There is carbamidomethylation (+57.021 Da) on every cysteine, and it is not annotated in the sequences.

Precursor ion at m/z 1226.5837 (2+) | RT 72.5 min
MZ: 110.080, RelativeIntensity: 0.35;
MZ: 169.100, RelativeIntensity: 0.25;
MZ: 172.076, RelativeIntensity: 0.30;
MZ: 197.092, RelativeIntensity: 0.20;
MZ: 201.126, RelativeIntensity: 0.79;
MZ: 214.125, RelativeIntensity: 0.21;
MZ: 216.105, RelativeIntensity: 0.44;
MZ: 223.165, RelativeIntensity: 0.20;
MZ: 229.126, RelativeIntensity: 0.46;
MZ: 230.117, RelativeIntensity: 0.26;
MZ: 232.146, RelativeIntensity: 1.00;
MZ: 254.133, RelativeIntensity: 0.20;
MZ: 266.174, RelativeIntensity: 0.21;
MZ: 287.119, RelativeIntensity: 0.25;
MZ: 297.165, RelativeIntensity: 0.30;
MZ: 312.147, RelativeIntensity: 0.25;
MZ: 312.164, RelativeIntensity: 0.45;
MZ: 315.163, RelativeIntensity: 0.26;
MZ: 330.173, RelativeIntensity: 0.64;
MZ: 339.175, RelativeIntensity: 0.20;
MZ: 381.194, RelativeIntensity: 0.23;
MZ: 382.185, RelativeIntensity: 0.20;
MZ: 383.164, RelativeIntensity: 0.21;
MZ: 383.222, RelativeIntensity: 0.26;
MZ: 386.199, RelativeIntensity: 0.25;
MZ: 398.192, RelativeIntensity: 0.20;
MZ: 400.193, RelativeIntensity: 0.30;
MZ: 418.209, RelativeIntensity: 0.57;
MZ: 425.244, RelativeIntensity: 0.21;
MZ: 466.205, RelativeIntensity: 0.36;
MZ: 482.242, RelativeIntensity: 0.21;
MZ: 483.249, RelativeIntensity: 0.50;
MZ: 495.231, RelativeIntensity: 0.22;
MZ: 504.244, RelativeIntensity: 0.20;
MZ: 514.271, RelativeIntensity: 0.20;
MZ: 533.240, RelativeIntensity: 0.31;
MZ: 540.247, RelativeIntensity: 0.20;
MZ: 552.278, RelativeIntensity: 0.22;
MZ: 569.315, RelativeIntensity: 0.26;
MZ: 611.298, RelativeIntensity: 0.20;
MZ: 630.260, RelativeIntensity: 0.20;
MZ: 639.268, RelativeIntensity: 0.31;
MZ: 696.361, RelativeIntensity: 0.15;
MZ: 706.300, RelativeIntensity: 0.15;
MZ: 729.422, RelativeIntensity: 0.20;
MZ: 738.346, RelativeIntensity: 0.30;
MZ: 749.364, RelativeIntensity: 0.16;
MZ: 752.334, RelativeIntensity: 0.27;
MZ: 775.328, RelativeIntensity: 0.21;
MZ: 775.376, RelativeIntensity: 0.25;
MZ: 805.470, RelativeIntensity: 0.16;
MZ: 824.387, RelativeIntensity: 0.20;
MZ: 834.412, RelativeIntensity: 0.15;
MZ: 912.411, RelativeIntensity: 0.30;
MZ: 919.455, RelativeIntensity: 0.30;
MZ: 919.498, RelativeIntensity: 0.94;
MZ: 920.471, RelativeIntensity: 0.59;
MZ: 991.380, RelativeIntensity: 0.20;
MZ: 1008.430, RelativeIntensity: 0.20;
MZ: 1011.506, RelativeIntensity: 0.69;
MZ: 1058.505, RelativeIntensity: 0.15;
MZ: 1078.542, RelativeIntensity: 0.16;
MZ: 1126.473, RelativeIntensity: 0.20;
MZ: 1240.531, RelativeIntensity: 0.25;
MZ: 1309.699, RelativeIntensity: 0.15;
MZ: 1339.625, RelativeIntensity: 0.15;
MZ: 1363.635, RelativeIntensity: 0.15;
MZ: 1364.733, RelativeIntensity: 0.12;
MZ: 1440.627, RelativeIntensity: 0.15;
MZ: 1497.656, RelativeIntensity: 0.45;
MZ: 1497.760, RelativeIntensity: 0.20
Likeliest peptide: DLTINGVEIGTVNDVHKNDADGR (confidence 99%)
Chemical formula: C101H166N32O39; Calculated monoisotopic mass: 2451.1990 Da; Error: -18.8 ppm; Share of listed intensity explained: 41%; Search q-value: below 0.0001
Fragment matches:
232.146	y2
418.209	y4
533.240	y5
775.376	y7
912.411	y8
1011.506	y9
1240.531	y11
1339.625	y12
1440.627	y13
1497.656	y14
749.364	y14++
229.126	b2
330.173	b3
400.193	y4-H2O
630.260	y6-NH3
312.147	b3-H2O
425.244	b4-H2O
540.247	b5-NH3
696.361	b7-NH3
824.387	b8-H2O
1309.699	b13-NH3
201.126	a2
466.205	NDVH internal
495.231	HKND internal

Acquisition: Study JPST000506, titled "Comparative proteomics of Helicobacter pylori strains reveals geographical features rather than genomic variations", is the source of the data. Conditions of this sample: organism: Helicobacter pylori. Proteolysis: trypsin.